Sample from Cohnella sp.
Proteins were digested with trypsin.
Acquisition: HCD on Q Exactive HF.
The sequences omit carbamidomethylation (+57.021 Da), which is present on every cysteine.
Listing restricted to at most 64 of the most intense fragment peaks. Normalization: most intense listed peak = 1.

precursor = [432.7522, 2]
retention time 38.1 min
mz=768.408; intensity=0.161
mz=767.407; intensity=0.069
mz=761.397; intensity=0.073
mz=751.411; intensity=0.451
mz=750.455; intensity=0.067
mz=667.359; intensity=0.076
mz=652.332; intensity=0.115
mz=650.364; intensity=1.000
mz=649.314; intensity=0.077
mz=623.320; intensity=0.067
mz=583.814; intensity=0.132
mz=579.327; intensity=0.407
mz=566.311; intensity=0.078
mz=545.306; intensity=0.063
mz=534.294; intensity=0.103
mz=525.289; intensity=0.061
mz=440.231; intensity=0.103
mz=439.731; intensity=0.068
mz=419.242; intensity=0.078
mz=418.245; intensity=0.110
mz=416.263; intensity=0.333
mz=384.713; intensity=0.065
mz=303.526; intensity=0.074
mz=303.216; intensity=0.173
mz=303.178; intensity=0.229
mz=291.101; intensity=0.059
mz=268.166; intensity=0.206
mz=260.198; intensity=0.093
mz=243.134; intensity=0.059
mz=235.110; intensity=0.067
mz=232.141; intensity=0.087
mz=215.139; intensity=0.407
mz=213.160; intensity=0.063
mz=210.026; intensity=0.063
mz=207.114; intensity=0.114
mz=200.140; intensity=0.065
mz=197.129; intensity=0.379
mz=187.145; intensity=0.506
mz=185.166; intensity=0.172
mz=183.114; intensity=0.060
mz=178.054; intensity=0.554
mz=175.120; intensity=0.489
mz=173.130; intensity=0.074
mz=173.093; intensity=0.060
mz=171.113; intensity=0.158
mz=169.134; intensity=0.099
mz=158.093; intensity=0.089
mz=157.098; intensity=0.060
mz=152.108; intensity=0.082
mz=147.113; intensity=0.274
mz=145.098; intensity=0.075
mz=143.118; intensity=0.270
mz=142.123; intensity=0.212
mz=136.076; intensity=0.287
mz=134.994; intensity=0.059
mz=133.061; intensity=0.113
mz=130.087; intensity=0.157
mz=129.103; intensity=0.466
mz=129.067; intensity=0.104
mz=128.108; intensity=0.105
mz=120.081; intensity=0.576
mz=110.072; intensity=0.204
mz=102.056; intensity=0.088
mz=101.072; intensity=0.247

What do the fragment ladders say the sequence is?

In neutral form, the 2+ precursor at m/z 432.7522 has a mass of 863.490 Da.

The y ions, taken from the C-terminus, build up from water plus a proton (19.018):
y1 175.120: +156.102 = R
y2 232.141: +57.021 = G
y3 303.178: +71.037 = A
y4 416.263: +113.085 = L/I
y5 579.327: +163.064 = Y
y6 650.364: +71.037 = A
y7 751.411: +101.047 = T
Gap between the last y ion and the whole peptide (MH+): 113.09 = L/I

The peptide that matches is LTAYLAGR, with a calculated mass of 863.487 Da. Telling L from I takes more than these masses.

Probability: 0.99
Fragment matches: 650.364 y6 | 187.145 a2 | 175.120 y1 | 751.411 y7 | 579.327 y5 | 215.139 b2 | 197.129 b2-H2O | 416.263 y4 | 136.076 imm. Y | 101.072 internal-AG-CO | 303.178 y3 | 268.166 b3-H2O | 207.114 internal-AY-CO | 129.067 internal-AG | 158.093 y1-NH3 | 232.141 y2 | 145.098 internal-TA-CO | 235.110 internal-AY | 173.093 internal-TA